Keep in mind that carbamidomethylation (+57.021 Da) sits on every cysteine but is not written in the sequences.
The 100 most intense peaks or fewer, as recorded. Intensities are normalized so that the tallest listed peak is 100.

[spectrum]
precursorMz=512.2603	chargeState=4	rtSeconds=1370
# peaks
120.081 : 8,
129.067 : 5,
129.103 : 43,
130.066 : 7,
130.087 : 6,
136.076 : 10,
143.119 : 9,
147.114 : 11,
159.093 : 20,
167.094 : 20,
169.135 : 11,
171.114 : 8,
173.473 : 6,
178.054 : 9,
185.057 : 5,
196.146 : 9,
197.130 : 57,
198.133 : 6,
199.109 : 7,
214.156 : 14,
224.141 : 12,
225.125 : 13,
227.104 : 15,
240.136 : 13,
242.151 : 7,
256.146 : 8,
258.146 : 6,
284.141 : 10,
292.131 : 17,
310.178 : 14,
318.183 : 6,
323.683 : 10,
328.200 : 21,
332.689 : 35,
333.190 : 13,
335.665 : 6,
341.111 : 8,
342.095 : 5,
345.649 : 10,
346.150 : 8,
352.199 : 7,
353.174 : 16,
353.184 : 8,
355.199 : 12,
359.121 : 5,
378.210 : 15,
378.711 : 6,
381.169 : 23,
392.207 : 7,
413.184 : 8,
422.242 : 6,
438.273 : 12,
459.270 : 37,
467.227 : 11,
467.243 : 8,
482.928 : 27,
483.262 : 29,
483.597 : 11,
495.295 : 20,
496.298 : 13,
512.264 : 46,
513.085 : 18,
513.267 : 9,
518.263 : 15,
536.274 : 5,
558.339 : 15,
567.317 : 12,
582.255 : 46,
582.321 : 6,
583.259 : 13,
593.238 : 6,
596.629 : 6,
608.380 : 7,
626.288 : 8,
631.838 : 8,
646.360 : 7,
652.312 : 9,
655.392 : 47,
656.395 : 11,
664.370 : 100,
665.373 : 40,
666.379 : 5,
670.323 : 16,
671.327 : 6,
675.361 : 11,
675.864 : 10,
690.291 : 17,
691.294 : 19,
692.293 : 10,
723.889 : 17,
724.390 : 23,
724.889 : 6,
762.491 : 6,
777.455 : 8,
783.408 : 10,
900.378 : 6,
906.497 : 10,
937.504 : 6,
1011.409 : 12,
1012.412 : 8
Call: QLQDDPWEKEIPEKYK
Estimated confidence: very strong
Chemical formula: C93H140N22O30; Calculated monoisotopic mass: 2045.0106 Da; Precursor mass error: +0.7 ppm; Matched intensity: 53%; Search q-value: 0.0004; Measured neutral mass: 2045.012 Da
Marked peaks: y1 147.114; y2 310.178; y3 438.273; y4 567.317; y5 664.370; y5(2+) 332.689; y6 777.455; y7 906.497; y9(2+) 582.321; y10(2+) 675.361; y11(2+) 723.889; y11(3+) 482.928; b2 242.151; y1-18 129.103; y1-17 130.087; y5-18 646.360; y5-18(2+) 323.683; b2-18 224.141; b2-17 225.125; b3-18 352.199; b3-17 353.184; b4-18 467.227; b5-18 582.255; b10-18(2+) 626.288; a2 214.156; parent(4+) 512.264; internal PEK 355.199; internal QDD 359.121; internal PWE 413.184; internal PEKY 518.263; internal PWEKE 670.323; internal PWEKEI 783.408; imm. Y 136.076; imm. W 159.093; y5(2+) M+1 333.190; y11(3+) M+1 483.262; y11(3+) M+2 483.597; b5-18 M+1 583.259; y5 M+1 665.373; y5 M+2 666.379; internal PWEKE M+1 671.327; y10(2+) M+1 675.864; y11(2+) M+1 724.390; y11(2+) M+2 724.889

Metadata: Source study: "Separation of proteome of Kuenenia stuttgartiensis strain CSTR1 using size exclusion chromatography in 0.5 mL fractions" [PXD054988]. Source organism: Candidatus Kuenenia stuttgartensis. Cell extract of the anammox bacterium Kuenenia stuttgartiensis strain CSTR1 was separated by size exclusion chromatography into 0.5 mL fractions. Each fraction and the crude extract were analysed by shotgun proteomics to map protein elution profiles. Sample details: run type: fraction series; strain: CSTR1; material: cell extract; extract: size exclusion fraction F4 (0.5 mL); fraction: F4. Protease for the digest: trypsin. MS instrument: Orbitrap Fusion | fragmentation: HCD.